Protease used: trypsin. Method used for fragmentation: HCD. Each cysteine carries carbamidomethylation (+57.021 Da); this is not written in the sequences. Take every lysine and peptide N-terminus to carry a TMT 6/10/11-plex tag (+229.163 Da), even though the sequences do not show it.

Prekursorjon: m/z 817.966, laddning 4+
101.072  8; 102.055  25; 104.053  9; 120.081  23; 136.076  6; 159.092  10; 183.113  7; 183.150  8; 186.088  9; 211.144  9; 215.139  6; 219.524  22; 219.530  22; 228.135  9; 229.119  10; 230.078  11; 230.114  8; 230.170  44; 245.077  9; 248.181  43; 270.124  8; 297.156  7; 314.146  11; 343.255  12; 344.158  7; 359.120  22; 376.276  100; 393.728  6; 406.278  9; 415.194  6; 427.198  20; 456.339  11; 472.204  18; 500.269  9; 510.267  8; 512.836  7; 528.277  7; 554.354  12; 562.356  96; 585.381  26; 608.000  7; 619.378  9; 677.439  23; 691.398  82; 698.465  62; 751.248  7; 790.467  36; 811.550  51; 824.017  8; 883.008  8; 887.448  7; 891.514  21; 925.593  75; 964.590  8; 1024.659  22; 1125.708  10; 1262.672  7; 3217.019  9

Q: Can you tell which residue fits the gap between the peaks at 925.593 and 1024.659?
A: For a gap of 99.066, the match is valine (V), with residue mass 99.068.

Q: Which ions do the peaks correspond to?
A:
y1+ 376.28
y2+ 562.36
y3+ 691.40
y4+ 790.47
b1+ 343.26
b2+ 456.34
b3+ 585.38
b4+ 698.47
b5+ 811.55
b6+ 925.59
b7+ 1024.66
b8+ 1125.71
internal-NA 186.09
internal-LT 215.14
internal-LN 228.14
internal-VE 229.12
internal-ND 230.08
internal-TQ 230.11
internal-DE 245.08
internal-QNA 314.15
internal-TQN 344.16
internal-NDE 359.12
internal-TQNA 415.19
internal-INDE 472.20
imm. Q 101.07
imm. E 102.06
imm. W 159.09
tag ion 230.17

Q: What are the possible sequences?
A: IIELLNVTELTQNALINDELVEWK, probability 0.99

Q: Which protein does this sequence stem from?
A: Signal transducer and activator of transcription 1-alpha/beta (STAT1, P42224), residues 217 to 240.